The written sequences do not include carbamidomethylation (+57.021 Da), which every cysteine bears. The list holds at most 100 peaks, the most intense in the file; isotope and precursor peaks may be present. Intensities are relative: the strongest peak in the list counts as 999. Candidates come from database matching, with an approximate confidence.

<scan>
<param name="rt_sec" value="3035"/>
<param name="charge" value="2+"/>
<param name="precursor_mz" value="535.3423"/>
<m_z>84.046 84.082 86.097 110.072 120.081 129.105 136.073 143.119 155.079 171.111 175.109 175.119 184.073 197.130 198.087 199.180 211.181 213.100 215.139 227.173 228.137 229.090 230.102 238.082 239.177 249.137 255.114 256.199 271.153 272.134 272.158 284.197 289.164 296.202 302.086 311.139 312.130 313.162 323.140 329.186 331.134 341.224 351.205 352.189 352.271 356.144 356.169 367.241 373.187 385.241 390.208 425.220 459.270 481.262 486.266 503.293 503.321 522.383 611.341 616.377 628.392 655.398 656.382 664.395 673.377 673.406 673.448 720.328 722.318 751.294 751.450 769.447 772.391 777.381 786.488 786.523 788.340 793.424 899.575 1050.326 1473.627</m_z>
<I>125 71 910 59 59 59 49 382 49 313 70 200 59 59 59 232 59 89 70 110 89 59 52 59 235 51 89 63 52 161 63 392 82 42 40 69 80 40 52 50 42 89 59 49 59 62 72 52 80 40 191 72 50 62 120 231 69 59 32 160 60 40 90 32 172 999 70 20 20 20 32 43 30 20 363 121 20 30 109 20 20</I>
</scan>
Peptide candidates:
* GLLIGILTNR - 99%
Elemental formula: C48H88N14O13; Calculated mass: 1068.6655 Da; Explained intensity: 62%; Bond coverage: 8 of 9; Source protein: Inosine-5'-monophosphate dehydrogenase (guaB, P56088); Protein positions: 127-136; Neutral mass: 1068.670 Da; Stretches of unproven order: G1-L2
Identified fragments: immonium L/I = 86.097 | a2+ = 143.119 | b2+ = 171.111 | y1+ = 175.119 | internal LT-H2O = 197.130 | internal LL-CO = 199.180 | internal LT = 215.139 | internal LL = 227.173 | a3+ = 256.199 | y2-H2O+ = 271.153 | y2-NH3+ = 272.134 | b3+ = 284.197 | y2+ = 289.164 | internal LTN = 329.186 | y3-NH3+ = 373.187 | y7-NH3++ = 385.241 | y3+ = 390.208 | y4-NH3+ = 486.266 | y4+ = 503.293 | y5+ = 616.377 | y6-H2O+ = 655.398 | y6-NH3+ = 656.382 | y6+ = 673.406 | y7-NH3+ = 769.447 | y7+ = 786.488 | y8+ = 899.575

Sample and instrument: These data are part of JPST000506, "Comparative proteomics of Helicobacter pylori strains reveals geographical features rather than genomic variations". Proteins were subjected to digestion with trypsin.